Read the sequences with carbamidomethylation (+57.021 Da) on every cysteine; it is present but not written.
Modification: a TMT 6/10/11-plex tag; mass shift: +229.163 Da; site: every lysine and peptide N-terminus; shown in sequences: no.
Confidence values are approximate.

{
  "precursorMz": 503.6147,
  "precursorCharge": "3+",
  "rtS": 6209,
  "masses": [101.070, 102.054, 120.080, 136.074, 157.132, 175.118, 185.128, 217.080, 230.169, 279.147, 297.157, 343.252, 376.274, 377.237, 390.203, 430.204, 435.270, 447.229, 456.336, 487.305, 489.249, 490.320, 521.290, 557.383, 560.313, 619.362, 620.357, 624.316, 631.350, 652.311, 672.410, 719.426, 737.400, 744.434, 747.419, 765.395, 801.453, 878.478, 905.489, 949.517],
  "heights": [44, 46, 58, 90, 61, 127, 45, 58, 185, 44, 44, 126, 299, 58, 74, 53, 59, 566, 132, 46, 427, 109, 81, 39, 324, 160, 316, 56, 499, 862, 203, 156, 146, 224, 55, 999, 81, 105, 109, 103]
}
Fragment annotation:
765.395	b5
652.311	b4
447.229	y4
631.350	y6
489.249	b3
560.313	y5
744.434	y7
230.169	tag ion
737.400	a5
175.118	y1
878.478	b6
949.517	b7
136.074	imm Y
390.203	y3
157.132	internal IA-CO
624.316	a4
430.204	y4-NH3
185.128	internal IA
101.070	imm Q
Potential peptides: {"GSDYLIALGSQR": "99%"}
PTMs: only the fixed ones
Molecular formula: C63[13C]4H110N17[15N]O21
Mass error: +1.7 ppm
Matched intensity: 69%
Bond coverage: 8 of 11
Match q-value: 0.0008
From protein: Pyridoxal kinase (PDXK, A0ABI7XNQ4)
Observed mass: 1507.822 Da
Residues whose order the peaks leave open: G1-D3, S10-Q11

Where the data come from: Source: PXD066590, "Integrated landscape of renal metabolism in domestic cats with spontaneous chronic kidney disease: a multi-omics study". The sample under study is from Felis catus. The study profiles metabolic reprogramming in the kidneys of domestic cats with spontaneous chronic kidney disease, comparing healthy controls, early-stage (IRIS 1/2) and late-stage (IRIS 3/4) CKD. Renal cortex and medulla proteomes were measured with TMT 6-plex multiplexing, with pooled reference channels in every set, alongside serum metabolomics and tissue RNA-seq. Recorded for this sample: material: kidney cortex. Digestion: trypsin. MS used: Orbitrap Fusion Lumos.